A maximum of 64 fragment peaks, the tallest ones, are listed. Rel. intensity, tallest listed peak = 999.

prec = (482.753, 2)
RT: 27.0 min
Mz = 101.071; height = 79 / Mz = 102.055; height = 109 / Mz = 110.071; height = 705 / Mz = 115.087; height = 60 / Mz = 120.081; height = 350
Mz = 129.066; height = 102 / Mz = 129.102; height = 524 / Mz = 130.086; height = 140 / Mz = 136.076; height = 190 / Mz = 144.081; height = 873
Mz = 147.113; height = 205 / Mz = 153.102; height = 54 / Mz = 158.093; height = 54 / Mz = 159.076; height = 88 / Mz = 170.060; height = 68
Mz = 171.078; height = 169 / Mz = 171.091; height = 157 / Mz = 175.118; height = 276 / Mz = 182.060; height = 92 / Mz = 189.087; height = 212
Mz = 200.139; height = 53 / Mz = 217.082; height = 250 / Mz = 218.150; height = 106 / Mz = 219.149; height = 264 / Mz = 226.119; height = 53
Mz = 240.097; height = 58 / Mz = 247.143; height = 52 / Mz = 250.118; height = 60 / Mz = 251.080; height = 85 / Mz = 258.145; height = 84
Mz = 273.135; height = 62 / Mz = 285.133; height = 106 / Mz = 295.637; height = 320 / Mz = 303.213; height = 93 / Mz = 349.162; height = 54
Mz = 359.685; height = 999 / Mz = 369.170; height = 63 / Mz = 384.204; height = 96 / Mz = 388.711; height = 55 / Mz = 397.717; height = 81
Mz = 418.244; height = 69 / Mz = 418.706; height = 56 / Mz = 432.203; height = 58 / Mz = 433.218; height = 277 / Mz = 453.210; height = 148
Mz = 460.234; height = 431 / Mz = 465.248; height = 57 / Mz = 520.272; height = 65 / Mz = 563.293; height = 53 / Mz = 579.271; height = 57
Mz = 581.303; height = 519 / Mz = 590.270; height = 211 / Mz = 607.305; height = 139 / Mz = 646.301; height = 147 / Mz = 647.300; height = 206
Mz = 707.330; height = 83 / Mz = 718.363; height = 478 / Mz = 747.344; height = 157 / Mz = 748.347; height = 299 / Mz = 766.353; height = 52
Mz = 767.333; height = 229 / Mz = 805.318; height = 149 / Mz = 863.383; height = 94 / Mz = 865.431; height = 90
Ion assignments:
147.113: y1
303.213: y2
418.244: y3
581.303: y4
718.363: y5
359.685: y5++
865.431: y6
433.218: y6++
247.143: b2
384.204: b3
129.102: y1-H2O
130.086: y1-NH3
563.293: y4-H2O
219.149: a2
110.071: imm(H)
120.081: imm(F)
136.076: imm(Y)
First choice: VFHYDRK
Assignment confidence: firm
Competing matches: n/a
Chemical formula: C45H65N13O11; Intensity explained: 44%; Backbone bonds with an ion: 6 of 6; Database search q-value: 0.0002; Protein's organism: Mus musculus; Observed mass: 963.491 Da; Stretches of unproven order: none

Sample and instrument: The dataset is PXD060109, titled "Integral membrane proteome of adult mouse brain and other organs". The material is from Mus musculus. Recorded for this sample: genotype: wild type; material: kidney; extract: integral membrane fraction (carbonate-extracted); time: adult. The proteins had been digested by trypsin.